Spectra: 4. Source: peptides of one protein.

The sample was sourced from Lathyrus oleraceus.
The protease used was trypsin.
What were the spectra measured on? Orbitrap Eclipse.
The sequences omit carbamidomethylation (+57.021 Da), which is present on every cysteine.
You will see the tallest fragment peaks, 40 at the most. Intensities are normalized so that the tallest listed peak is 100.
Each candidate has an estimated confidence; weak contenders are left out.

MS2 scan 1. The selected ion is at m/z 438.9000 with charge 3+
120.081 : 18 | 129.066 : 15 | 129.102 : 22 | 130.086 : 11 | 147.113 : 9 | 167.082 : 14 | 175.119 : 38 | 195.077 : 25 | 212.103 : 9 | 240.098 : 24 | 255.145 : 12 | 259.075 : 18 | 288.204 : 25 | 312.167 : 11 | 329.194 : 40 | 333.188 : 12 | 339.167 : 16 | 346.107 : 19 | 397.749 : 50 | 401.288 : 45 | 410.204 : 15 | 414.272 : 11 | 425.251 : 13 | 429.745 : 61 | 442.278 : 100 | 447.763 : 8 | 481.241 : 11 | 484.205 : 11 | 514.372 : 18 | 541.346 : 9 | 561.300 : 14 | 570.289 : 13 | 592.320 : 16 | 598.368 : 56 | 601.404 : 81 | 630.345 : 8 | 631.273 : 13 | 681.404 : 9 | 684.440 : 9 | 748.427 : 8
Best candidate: EQVAAAM(ox)GVLGPR - 99%
What each peak is:
120.081 : 18 = none | 129.066 : 15 = none | 129.102 : 22 = none | 130.086 : 11 = none | 147.113 : 9 = none | 167.082 : 14 = none | 175.119 : 38 = y1 | 195.077 : 25 = none | 212.103 : 9 = none | 240.098 : 24 = b2-H2O | 255.145 : 12 = y2-NH3 | 259.075 : 18 = none | 288.204 : 25 = none | 312.167 : 11 = y3-NH3 | 329.194 : 40 = y3 | 333.188 : 12 = none | 339.167 : 16 = b3-H2O | 346.107 : 19 = none | 397.749 : 50 = none | 401.288 : 45 = none | 410.204 : 15 = b4-H2O | 414.272 : 11 = none | 425.251 : 13 = y4-NH3 | 429.745 : 61 = none | 442.278 : 100 = y4 | 447.763 : 8 = none | 481.241 : 11 = b5-H2O | 484.205 : 11 = none | 514.372 : 18 = none | 541.346 : 9 = y5 | 561.300 : 14 = none | 570.289 : 13 = b6 | 592.320 : 16 = none | 598.368 : 56 = y6 | 601.404 : 81 = none | 630.345 : 8 = none | 631.273 : 13 = none | 681.404 : 9 = y7-CH4SO | 684.440 : 9 = none | 748.427 : 8 = none

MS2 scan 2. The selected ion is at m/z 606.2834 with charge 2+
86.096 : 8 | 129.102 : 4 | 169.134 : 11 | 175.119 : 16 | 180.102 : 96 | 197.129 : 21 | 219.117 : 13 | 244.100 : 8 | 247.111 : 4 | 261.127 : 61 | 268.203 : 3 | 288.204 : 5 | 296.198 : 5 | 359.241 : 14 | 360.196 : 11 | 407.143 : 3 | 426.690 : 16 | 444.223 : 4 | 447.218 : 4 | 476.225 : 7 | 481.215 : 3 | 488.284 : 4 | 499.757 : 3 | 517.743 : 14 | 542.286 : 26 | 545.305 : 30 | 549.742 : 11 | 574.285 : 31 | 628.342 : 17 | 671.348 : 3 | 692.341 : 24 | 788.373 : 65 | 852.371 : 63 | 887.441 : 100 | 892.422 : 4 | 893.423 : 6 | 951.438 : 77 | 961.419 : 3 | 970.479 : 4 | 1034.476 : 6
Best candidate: LM(ox)VCM(ox)GEALR - 99%
What each peak is:
86.096 : 8 = immonium L/I | 129.102 : 4 = none | 169.134 : 11 = none | 175.119 : 16 = y1 | 180.102 : 96 = none | 197.129 : 21 = b2-CH4SO | 219.117 : 13 = internal M(ox)V-CO | 244.100 : 8 = none | 247.111 : 4 = internal M(ox)V | 261.127 : 61 = b2 | 268.203 : 3 = none | 288.204 : 5 = y2 | 296.198 : 5 = b3-CH4SO | 359.241 : 14 = y3 | 360.196 : 11 = b3 | 407.143 : 3 = internal M(ox)VC | 426.690 : 16 = y7++ | 444.223 : 4 = y8-CH4SO++ | 447.218 : 4 = none | 476.225 : 7 = y8++ | 481.215 : 3 = none | 488.284 : 4 = y4 | 499.757 : 3 = none | 517.743 : 14 = y9-CH4SO++ | 542.286 : 26 = none | 545.305 : 30 = y5 | 549.742 : 11 = y9++ | 574.285 : 31 = precursor-CH4SO++ | 628.342 : 17 = y6-CH4SO | 671.348 : 3 = none | 692.341 : 24 = y6 | 788.373 : 65 = y7-CH4SO | 852.371 : 63 = y7 | 887.441 : 100 = y8-CH4SO | 892.422 : 4 = none | 893.423 : 6 = none | 951.438 : 77 = y8 | 961.419 : 3 = none | 970.479 : 4 = none | 1034.476 : 6 = y9-CH4SO

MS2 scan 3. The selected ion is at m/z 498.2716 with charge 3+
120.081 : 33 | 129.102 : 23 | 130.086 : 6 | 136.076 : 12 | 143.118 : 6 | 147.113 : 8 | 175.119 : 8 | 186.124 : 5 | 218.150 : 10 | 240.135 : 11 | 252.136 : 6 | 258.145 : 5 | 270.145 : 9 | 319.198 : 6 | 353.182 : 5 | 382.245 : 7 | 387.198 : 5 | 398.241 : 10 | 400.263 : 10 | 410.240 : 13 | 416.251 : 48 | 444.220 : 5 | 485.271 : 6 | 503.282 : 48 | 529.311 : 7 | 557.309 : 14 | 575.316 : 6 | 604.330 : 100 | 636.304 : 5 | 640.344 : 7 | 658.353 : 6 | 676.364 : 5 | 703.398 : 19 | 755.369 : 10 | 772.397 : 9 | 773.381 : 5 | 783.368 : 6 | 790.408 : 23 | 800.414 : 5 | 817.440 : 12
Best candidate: EKGIFTNVTSPTAK - 99%
What each peak is:
120.081 : 33 = immonium F | 129.102 : 23 = y1-H2O | 130.086 : 6 = y1-NH3 | 136.076 : 12 = none | 143.118 : 6 = none | 147.113 : 8 = y1 | 175.119 : 8 = none | 186.124 : 5 = internal KG | 218.150 : 10 = y2 | 240.135 : 11 = b2-H2O | 252.136 : 6 = internal PTA-H2O | 258.145 : 5 = b2 | 270.145 : 9 = internal PTA | 319.198 : 6 = y3 | 353.182 : 5 = none | 382.245 : 7 = none | 387.198 : 5 = b7-NH3++ | 398.241 : 10 = y4-H2O | 400.263 : 10 = none | 410.240 : 13 = b4-H2O | 416.251 : 48 = y4 | 444.220 : 5 = none | 485.271 : 6 = y5-H2O | 503.282 : 48 = y5 | 529.311 : 7 = none | 557.309 : 14 = b5-H2O | 575.316 : 6 = b5 | 604.330 : 100 = y6 | 636.304 : 5 = none | 640.344 : 7 = none | 658.353 : 6 = b6-H2O | 676.364 : 5 = b6 | 703.398 : 19 = y7 | 755.369 : 10 = none | 772.397 : 9 = b7-H2O | 773.381 : 5 = b7-NH3 | 783.368 : 6 = none | 790.408 : 23 = b7 | 800.414 : 5 = y8-NH3 | 817.440 : 12 = y8

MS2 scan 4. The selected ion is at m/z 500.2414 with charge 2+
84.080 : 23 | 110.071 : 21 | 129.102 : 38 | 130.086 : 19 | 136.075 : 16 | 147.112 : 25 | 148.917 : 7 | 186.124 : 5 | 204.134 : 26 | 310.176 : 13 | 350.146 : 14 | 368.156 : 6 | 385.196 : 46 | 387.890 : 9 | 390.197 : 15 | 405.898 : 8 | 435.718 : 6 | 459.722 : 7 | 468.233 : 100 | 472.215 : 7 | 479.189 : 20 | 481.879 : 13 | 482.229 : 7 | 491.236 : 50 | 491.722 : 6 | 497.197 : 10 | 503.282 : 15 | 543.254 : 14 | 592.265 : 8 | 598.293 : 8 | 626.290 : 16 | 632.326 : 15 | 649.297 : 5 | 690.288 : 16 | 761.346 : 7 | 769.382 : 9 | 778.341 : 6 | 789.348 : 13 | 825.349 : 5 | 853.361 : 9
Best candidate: ETHEIGEGK - 99%
What each peak is:
84.080 : 23 = immonium K-NH3 | 110.071 : 21 = immonium H | 129.102 : 38 = y1-H2O | 130.086 : 19 = y1-NH3 | 136.075 : 16 = none | 147.112 : 25 = y1 | 148.917 : 7 = none | 186.124 : 5 = y2-H2O | 204.134 : 26 = y2 | 310.176 : 13 = none | 350.146 : 14 = b3-H2O | 368.156 : 6 = b3 | 385.196 : 46 = y7++ | 387.890 : 9 = none | 390.197 : 15 = y4 | 405.898 : 8 = none | 435.718 : 6 = y8++ | 459.722 : 7 = none | 468.233 : 100 = none | 472.215 : 7 = none | 479.189 : 20 = b4-H2O | 481.879 : 13 = none | 482.229 : 7 = none | 491.236 : 50 = precursor-H2O++ | 491.722 : 6 = precursor-NH3++ | 497.197 : 10 = b4 | 503.282 : 15 = y5 | 543.254 : 14 = none | 592.265 : 8 = b5-H2O | 598.293 : 8 = none | 626.290 : 16 = none | 632.326 : 15 = y6 | 649.297 : 5 = b6-H2O | 690.288 : 16 = none | 761.346 : 7 = none | 769.382 : 9 = y7 | 778.341 : 6 = b7-H2O | 789.348 : 13 = none | 825.349 : 5 = none | 853.361 : 9 = b8

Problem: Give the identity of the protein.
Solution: Sedoheptulose-1,7-bisphosphatase, chloroplastic (KIW84_053711, A0A9D4WVP7, Pisum sativum).

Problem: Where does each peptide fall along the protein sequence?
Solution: LMVCMGEALR (89-98), EQVAAAMGVLGPR (203-215), ETHEIGEGK (244-252), EKGIFTNVTSPTAK (299-312).

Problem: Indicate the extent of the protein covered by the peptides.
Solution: The sequence coverage is 46 of 387 residues, equal to 12%.